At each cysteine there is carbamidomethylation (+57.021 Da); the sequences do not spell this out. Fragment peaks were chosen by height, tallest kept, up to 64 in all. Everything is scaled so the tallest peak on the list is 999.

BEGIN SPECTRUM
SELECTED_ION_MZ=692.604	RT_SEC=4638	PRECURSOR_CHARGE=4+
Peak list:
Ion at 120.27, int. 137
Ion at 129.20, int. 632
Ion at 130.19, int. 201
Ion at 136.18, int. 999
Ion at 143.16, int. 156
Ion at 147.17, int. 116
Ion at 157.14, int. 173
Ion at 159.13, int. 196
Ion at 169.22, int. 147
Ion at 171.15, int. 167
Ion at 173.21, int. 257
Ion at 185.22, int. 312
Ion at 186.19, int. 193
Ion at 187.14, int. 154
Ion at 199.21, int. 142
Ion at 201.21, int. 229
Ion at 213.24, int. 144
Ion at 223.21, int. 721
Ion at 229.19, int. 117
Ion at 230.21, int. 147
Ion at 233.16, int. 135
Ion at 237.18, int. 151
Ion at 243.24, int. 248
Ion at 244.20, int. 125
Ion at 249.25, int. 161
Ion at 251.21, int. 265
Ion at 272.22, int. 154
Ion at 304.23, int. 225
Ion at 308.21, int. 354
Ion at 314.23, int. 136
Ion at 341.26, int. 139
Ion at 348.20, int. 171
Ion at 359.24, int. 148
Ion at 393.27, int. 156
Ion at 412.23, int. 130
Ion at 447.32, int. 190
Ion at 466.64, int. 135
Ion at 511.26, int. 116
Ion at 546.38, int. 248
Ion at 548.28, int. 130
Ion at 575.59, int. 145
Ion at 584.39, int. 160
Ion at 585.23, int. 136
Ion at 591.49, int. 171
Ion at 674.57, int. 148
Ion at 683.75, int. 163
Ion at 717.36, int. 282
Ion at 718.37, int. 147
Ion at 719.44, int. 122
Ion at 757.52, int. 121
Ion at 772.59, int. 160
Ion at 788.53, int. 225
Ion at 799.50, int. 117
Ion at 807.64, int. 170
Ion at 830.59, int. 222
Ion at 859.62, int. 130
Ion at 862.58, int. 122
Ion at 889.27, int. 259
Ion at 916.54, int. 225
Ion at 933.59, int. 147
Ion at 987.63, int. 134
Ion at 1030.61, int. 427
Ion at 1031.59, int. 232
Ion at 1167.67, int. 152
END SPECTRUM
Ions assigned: 147.17 is y1 +K, 933.59 is y8, 1030.61 is y9 +P, 1167.67 is y10 +H, 584.39 is y10²⁺, 683.75 is y12²⁺ +VV, 807.64 is y14²⁺ +TF, 889.27 is y15²⁺ +Y, 251.21 is b2 +SY, 308.21 is b3 +G, 129.20 is y1-H2O, 243.24 is y2-NH3, 916.54 is y8-NH3, 233.16 is b2-H2O, 223.21 is a2, 120.27 is imm F, 136.18 is imm Y, 1031.59 is y9 iso1
Putative peptide: SYGLIEDNVYTFVVHPDSNKTQIK
Assignment confidence: high
PTMs: none; Calculated mass: 2766.3865 Da; Share of listed intensity explained: 42%; Backbone bonds with an ion: 9 of 23; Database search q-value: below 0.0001

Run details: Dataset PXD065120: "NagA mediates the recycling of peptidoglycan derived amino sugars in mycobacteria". The biological material was derived from Mycolicibacterium smegmatis. Experimental condition: material: whole cells; medium: Middlebrook 7H9; time: mid-exponential phase (OD600 0.8); genotype: wild type. The digest was prepared with trypsin. Mass spectrometer: Orbitrap Fusion. Fragment tolerance: 0.5 m/z.